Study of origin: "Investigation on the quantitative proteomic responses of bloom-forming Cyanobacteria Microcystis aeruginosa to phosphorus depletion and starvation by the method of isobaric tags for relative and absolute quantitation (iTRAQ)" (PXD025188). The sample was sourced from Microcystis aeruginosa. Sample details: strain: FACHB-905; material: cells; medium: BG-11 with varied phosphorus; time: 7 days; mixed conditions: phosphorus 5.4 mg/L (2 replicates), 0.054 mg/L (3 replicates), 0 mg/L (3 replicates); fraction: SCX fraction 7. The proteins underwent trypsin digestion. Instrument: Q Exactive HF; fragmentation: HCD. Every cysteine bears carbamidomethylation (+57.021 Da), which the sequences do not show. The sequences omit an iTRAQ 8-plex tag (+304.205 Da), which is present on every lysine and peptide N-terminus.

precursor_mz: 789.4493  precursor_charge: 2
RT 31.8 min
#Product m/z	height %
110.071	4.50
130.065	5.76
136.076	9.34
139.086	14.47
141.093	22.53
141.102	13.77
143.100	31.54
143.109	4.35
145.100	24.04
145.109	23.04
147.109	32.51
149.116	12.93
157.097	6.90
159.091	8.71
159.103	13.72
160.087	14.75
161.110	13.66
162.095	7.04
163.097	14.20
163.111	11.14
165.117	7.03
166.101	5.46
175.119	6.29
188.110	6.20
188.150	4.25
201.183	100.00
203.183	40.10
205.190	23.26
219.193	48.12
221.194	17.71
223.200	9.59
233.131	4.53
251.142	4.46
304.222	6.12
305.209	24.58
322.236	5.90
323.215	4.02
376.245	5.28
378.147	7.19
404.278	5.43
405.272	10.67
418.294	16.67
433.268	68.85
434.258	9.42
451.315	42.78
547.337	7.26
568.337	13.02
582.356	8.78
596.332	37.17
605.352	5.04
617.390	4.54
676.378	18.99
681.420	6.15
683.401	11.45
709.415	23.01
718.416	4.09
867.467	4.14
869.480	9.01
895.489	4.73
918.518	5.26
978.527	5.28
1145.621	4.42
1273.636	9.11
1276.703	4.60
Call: QYIWTMK
Probability correct: 0.99
Modifications: only the fixed ones
Theoretical neutral mass: 1576.8897 Da
Bonds covered: 6 of 6
Protein match: Glucose-1-phosphate adenylyltransferase (glgC, B0JJI5)
Residues the ladder does not order: none
Assigned peaks: {"433.268": "b1", "451.315": "y1", "596.332": "b2", "305.209": "intact tag", "709.415": "b3", "568.337": "a2", "683.401": "y3", "405.272": "a1", "136.076": "imm(Y)", "869.480": "y4", "582.356": "y2", "159.091": "imm(W)", "681.420": "a3", "978.527": "b5-H2O", "895.489": "b4", "1145.621": "y6"}